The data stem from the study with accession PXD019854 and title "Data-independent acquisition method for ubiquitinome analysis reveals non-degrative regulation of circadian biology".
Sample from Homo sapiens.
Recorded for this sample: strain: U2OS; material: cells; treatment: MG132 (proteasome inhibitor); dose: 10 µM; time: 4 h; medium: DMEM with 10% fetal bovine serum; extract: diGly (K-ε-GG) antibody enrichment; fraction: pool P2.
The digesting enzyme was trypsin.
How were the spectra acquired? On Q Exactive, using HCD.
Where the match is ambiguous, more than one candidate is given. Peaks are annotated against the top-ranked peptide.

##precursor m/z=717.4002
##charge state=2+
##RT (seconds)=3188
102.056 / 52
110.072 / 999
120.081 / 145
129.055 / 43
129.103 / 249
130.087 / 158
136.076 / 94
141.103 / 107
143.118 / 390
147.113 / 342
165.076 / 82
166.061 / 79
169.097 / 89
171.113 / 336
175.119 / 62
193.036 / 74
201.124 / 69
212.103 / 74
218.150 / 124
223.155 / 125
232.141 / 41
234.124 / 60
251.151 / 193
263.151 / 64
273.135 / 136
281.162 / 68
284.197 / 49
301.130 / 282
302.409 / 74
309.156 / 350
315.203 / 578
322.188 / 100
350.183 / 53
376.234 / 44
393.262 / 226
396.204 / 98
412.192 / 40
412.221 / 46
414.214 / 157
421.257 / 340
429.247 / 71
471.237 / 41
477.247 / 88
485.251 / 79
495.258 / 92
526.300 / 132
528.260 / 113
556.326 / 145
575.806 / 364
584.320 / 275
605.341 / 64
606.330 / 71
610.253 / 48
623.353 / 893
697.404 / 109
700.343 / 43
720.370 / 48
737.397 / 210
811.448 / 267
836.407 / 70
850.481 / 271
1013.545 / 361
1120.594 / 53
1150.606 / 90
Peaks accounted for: 147.113 = y1 +K, 218.150 = y2 +A, 315.203 = y3 +P, 429.247 = y4 +N, 526.300 = y5 +P, 623.353 = y6 +P, 737.397 = y7 +N, 850.481 = y8 +I, 1013.545 = y9 +Y, 1150.606 = y10 +H, 575.806 = y10^2, 171.113 = b2 +VA, 284.197 = b3 +I, 421.257 = b4 +H, 584.320 = b5 +Y, 697.404 = b6 +I, 811.448 = b7 +N, 129.103 = y1-H2O, 130.087 = y1-NH3, 201.124 = y2-NH3, 412.221 = y4-NH3, 606.330 = y6-NH3, 720.370 = y7-NH3, 143.118 = a2, 393.262 = a4, 556.326 = a5, 141.103 = int(PA-CO), 169.097 = int(PA), 212.103 = int(NP), 223.155 = int(IH-CO), 251.151 = int(IH), 273.135 = int(HY-CO), 301.130 = int(HY), 309.156 = int(NPP), 322.188 = int(AIH), 414.214 = int(IHY), 477.247 = int(PPNPA), 485.251 = int(AIHY), 528.260 = int(HYIN), 110.072 = H immonium, 136.076 = Y immonium
First choice: VAIHYINPPNPAK
Certainty: secure, 99%
Modified residues: none
Precursor error: +2.2 ppm
Bond coverage: 11 of 12
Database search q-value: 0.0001
Organism: Homo sapiens
Precursor neutral mass: 1432.786 Da
Order taken from the database: V1-A2